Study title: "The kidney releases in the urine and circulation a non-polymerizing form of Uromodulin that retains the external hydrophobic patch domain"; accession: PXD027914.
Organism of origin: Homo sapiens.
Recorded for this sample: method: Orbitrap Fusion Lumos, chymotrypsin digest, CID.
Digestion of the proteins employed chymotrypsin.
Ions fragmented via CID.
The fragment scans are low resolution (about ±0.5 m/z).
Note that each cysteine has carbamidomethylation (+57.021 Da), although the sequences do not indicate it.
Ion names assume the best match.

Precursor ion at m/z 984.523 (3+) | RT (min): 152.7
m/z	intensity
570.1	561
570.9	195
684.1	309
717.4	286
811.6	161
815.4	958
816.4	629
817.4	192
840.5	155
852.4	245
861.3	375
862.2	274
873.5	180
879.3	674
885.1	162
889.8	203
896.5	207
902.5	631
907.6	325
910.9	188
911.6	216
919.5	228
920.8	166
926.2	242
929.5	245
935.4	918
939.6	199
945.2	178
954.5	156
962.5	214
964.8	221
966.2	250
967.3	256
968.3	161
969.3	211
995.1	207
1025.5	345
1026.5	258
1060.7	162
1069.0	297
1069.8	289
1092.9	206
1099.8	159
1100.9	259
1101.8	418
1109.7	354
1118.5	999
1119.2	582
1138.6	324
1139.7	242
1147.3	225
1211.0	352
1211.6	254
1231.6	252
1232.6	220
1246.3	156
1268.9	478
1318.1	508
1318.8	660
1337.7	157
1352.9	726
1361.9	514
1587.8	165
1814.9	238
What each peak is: 570.1 -> b(11)²⁺; 717.4 -> y(7); 811.6 -> b(16)²⁺; 815.4 -> b(8); 816.4 -> y(8); 817.4 -> y(8) 13C; 861.3 -> b(17)²⁺; 1025.5 -> b(10); 1026.5 -> b(10) 13C; 1118.5 -> b(22)²⁺; 1138.6 -> b(11); 1139.7 -> b(11) 13C; 1211.0 -> b(24)²⁺; 1231.6 -> y(12); 1232.6 -> y(12) 13C; 1318.1 -> b(26)²⁺
Leading candidate: RLAQGSAMPILPAN(+0.98)LSVETNAVGQDVSVL, probability 65%; RLAQGSAMPILPANLSVETN(+0.98)AVGQDVSVL, probability 10%
Observed mass: 2950.547 Da